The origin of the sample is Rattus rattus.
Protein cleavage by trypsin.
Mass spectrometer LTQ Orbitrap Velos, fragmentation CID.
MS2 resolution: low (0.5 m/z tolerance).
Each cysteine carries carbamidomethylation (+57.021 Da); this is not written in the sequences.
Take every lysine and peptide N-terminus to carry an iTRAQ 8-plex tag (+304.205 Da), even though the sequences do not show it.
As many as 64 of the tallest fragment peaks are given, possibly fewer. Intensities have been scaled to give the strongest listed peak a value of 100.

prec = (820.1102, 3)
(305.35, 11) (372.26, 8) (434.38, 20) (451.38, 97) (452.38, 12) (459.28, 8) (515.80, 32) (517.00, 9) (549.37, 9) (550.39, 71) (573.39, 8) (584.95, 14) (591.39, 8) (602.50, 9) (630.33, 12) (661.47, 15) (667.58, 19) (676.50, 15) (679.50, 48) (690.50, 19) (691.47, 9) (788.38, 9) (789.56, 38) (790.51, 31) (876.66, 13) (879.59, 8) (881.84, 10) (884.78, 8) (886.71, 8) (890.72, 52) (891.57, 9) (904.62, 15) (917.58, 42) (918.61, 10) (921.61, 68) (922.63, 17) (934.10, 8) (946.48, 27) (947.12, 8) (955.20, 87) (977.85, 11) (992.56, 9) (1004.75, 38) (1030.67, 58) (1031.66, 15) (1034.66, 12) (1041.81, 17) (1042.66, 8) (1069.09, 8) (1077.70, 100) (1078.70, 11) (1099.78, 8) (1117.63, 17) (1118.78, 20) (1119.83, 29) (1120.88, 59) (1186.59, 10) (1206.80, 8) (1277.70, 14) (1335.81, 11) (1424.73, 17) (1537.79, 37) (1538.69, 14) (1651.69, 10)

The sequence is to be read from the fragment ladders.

The precursor at m/z 820.1102, charge 3+, has a neutral mass of 2457.309 Da.

y-ion ladder, read starting at the C-terminus, from H2O plus a proton (19.018):
y1 451.38: +432.36 = K(+304.21)
y2 550.39: +99.01 = V
y3 679.50: +129.11 = E
y5 921.61: +242.11 = tentatively E + L/I, or N + Q, order unknown
y6 1034.66: +113.05 = L/I
From the last y ion to the intact peptide (MH+): 1423.66 = an open gap

The b series goes from the N-terminus, and its starting value is a proton (1.007):
b? 676.50: +675.49 = an open gap
b? 789.56: +113.06 = L/I
b? 917.58: +128.02 = Q
b? 1030.67: +113.09 = L/I
b? 1117.63: +86.96 = S
b? 1277.70: +160.07 = C(+57.02)
b? 1424.73: +147.03 = F
b? 1537.79: +113.06 = L/I

What the steps support is [675.49 Da]LQLSCFL[242.11 Da]EVK; they leave the rest open. Each L may be isoleucine.

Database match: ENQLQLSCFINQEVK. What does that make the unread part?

675.49 Da is (itraq8)-ENQ, whose residues add up to 675.349.
242.11 Da is NQ, whose residues add up to 242.102.
The peptide's calculated mass is 2457.315 Da.

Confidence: very high
Matched peaks: 451.38: y1, 955.20: b13²⁺, 550.39: y2, 921.61: y5, 1030.67: b6, 890.72: b12²⁺, 679.50: y3, 917.58: b5, 1004.75: b14²⁺, 789.56: b4, 1537.79: b10, 434.38: b1 or y1-NH3, 1117.63: b7, 922.63: y5 iso1, 1424.73: b9, 904.62: y5-NH3, 661.47: y3-H2O, 1031.66: b6 iso1, 676.50: b3, 1538.69: b10 iso1, 1277.70: b8, 1034.66: y6, 630.33: b8-H2O²⁺, 452.38: y1 iso1, 918.61: b5 iso1, 591.39: y7²⁺, 947.12: y13-H2O²⁺, 1099.78: b7-H2O, 459.28: b5²⁺